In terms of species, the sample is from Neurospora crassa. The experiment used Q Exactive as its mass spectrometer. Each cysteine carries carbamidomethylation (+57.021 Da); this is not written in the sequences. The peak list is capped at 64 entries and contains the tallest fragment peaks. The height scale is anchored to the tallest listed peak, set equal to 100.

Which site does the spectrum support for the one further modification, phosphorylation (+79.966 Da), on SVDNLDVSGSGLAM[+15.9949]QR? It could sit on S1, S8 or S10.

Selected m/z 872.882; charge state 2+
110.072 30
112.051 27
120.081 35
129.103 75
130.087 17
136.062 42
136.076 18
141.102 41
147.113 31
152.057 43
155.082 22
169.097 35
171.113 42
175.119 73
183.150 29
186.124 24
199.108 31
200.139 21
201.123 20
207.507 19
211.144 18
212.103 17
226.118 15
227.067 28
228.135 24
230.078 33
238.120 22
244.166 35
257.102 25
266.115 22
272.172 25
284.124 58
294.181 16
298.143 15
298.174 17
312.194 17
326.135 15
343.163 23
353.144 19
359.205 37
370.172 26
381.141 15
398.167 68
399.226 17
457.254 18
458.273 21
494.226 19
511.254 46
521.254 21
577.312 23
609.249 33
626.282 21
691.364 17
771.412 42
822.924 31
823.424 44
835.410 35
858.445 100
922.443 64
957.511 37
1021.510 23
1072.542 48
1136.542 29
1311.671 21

y9 at 922.443, y10 at 1021.510 and y11 at 1136.542 can be matched with the modification on S1, but not with it on S8. y8 at 835.410, y9 at 922.443 and y11 at 1136.542 can be matched with the modification on S1, but not with it on S10. Modification site S1, peptide S[+79.9663]VDNLDVSGSGLAM[+15.9949]QR.

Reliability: 99%
Annotation: y9-CH4SO (858.445); y1 (175.119); b4-H3PO4 (398.167); y9 (922.443); b3-H3PO4 (284.124); y11-CH4SO (1072.542); y10++ (511.254); y8-CH4SO (771.412); y10-CH4SO (957.511); y8 (835.410); b2-H3PO4 (169.097); y11 (1136.542); internal-DNL (343.163); y10 (1021.510); b6-H3PO4 (626.282); y4 (521.254); y4-CH4SO (457.254); y6 (691.364)